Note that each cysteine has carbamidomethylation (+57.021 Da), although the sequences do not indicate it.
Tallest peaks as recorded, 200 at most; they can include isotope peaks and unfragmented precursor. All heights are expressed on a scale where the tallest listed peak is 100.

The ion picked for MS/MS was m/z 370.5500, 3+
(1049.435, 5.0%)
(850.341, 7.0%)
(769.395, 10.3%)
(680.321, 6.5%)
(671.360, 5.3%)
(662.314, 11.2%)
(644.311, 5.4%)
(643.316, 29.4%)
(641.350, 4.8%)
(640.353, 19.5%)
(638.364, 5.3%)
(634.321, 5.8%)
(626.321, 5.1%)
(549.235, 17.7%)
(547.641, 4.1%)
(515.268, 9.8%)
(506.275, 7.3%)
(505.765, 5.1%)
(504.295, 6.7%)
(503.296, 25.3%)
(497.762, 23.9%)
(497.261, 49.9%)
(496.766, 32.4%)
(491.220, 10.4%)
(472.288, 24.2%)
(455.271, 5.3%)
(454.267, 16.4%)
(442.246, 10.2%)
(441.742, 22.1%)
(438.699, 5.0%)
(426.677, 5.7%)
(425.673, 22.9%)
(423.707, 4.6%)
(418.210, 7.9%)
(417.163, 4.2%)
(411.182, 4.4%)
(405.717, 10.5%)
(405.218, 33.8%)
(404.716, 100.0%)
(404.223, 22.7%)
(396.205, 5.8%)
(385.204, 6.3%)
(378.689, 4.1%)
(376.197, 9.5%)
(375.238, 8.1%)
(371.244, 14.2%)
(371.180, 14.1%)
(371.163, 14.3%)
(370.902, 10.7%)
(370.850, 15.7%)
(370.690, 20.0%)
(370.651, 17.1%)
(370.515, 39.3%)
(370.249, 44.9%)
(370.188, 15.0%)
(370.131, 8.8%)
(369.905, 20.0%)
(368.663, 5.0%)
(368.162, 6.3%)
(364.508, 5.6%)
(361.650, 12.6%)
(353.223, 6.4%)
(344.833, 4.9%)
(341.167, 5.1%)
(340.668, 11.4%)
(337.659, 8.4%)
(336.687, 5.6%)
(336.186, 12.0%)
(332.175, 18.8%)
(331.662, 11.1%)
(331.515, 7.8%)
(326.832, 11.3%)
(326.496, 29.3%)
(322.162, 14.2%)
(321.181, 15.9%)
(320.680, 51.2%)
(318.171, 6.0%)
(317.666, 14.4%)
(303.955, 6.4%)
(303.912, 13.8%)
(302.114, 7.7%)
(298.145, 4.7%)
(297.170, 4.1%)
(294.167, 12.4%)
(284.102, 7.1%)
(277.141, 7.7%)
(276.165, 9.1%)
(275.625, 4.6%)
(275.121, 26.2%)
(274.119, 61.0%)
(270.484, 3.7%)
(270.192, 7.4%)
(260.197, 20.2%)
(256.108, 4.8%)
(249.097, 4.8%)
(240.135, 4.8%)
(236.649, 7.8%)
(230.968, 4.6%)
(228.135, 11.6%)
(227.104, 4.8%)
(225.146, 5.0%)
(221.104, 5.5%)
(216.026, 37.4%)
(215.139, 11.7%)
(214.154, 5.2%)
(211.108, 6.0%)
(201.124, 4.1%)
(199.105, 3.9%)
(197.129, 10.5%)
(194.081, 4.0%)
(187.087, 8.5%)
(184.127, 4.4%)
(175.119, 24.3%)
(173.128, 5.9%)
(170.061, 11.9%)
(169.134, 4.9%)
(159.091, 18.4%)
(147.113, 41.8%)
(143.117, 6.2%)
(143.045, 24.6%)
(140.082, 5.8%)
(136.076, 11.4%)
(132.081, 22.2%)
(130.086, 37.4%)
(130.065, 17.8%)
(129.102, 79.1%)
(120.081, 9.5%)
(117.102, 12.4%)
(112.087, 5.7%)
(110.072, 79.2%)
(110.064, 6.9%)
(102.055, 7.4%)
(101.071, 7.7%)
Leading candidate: KVPEPSPVTR (prob. 0.90)
Mods: none
Formula: C49H84N14O15
Monoisotopic mass: 1108.6241 Da
Backbone bonds with an ion: 6 of 9
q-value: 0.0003
Protein match: Kinesin-like protein KIF21A (Kif21a, Q9QXL2)
Protein positions: 1236-1245
Order not shown by the fragments: K1-V2, P3-E4, P5-S6
What each peak is: 102.06 (immonium E), 112.09 (immonium R-NH3), 175.12 (y1), 228.14 (y4-NH3^2), 236.65 (y4^2), 276.17 (y2), 375.24 (y3), 441.74 (y8^2), 442.25 (y8^2 iso1), 454.27 (b4), 455.27 (b4 iso1), 472.29 (y4), 638.36 (b6)

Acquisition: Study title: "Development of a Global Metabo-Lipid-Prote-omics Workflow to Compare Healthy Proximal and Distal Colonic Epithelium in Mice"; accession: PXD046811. Biological source: Mus musculus. Experimental condition: genotype: wild type; health: healthy. Cleavage enzyme: trypsin. Instrument and fragmentation method: Q Exactive HF-X, HCD.